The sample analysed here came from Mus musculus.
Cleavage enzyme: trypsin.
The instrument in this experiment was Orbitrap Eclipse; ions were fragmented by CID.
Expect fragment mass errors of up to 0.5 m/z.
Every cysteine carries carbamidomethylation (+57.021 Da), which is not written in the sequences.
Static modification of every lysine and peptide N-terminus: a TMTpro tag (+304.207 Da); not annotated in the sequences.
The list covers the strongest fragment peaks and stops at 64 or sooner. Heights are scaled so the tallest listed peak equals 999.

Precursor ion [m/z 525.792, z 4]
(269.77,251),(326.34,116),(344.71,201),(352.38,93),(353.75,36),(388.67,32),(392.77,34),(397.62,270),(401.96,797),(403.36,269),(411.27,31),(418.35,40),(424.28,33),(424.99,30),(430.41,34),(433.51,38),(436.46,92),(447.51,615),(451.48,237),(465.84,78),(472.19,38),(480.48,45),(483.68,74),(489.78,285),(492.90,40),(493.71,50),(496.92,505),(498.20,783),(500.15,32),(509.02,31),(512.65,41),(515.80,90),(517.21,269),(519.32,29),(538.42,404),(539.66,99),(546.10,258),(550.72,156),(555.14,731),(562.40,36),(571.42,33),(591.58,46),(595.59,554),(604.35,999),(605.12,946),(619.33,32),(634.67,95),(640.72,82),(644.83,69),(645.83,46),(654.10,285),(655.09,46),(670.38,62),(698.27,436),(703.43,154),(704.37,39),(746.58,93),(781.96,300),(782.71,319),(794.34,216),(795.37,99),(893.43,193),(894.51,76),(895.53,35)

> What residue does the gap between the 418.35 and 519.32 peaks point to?
Gap of 100.97 observed, consistent with residue mass 101.05 for threonine (T).

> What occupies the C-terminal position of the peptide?
K (lysine).

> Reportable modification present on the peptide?
No modifications to list.

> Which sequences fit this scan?
LTDCVVMRDPASK, probability 99%

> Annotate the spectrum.
m/z 269.77: y2++
m/z 403.36: y8+++
m/z 418.35: b1
m/z 436.46: y9+++
m/z 451.48: y1
m/z 489.78: y6++ or y10+++
m/z 496.92: b6++
m/z 519.32: b2
m/z 538.42: y2
m/z 555.14: y7++
m/z 562.40: b7++
m/z 604.35: y8++
m/z 640.72: b8++
m/z 654.10: y9++
m/z 698.27: b9++
m/z 746.58: b10++
m/z 781.96: b11++
m/z 794.34: b4
m/z 795.37: b4 iso1
m/z 893.43: b5
m/z 894.51: b5 iso1

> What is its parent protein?
Heterogeneous nuclear ribonucleoproteins A2/B1 (Hnrnpa2b1, O88569), residues 47 to 59.

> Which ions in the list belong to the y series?
y1, y2, y7, y8 and y9.

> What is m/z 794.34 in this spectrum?
m/z 794.34 is due to b4, that is, the first 4 residues (LTDC), charge 1+.